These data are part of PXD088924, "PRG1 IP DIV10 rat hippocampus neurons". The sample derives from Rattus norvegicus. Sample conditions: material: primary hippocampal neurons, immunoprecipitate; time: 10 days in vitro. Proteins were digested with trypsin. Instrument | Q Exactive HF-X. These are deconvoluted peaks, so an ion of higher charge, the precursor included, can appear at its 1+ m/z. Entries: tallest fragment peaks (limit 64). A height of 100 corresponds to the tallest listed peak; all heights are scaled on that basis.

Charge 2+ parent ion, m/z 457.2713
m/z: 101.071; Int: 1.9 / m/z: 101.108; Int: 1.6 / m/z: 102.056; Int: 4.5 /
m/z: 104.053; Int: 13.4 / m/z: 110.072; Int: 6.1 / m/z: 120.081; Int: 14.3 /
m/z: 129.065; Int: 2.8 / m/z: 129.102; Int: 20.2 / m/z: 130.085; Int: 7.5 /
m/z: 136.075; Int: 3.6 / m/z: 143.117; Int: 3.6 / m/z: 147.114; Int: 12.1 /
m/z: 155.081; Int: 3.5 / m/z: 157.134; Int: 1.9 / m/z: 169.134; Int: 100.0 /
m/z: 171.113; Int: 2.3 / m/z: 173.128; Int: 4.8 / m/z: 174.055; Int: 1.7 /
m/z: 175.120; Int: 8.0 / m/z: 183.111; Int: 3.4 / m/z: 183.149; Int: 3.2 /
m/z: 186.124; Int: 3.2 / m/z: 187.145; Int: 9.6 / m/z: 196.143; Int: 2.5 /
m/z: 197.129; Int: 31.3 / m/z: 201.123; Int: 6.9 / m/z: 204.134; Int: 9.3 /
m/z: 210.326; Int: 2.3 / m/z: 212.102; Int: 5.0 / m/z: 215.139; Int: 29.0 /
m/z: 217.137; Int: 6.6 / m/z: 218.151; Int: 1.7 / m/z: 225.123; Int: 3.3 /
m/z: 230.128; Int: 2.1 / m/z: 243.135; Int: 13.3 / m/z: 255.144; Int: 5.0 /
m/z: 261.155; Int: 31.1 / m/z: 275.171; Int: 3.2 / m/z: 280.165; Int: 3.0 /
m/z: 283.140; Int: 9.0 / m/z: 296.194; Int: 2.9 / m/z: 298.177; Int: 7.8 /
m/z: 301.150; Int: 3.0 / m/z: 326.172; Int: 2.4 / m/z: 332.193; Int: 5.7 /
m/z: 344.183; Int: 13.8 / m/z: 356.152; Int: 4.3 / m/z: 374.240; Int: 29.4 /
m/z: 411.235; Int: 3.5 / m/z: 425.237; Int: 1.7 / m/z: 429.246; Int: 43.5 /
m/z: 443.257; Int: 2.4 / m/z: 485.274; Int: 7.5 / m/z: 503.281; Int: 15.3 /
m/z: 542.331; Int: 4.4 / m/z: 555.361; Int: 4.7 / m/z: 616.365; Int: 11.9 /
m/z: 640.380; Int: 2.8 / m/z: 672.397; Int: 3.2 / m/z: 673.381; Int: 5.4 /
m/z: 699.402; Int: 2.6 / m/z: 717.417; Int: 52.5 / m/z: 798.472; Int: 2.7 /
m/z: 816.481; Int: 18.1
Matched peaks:
169.13: a2
717.42: y6
197.13: b2
374.24: y3
215.14: int. TL
129.10: y1-H2O
503.28: y4
344.18: int. TLE
243.14: y4-H2O^2+
147.11: y1
616.37: y5
187.15: int. TL-CO
298.18: b3
130.09: y1-NH3
485.27: y4-H2O
102.06: imm. E
275.17: y2
280.17: b3-H2O
699.40: y6-H2O
326.17: int. TLE-H2O
101.07: imm. Q
101.11: imm. K
Sequence: VPTLEVQK
Estimated confidence: toss-up, 40%
Lower-ranked matches: VPLTEVQK (long shot, 35%)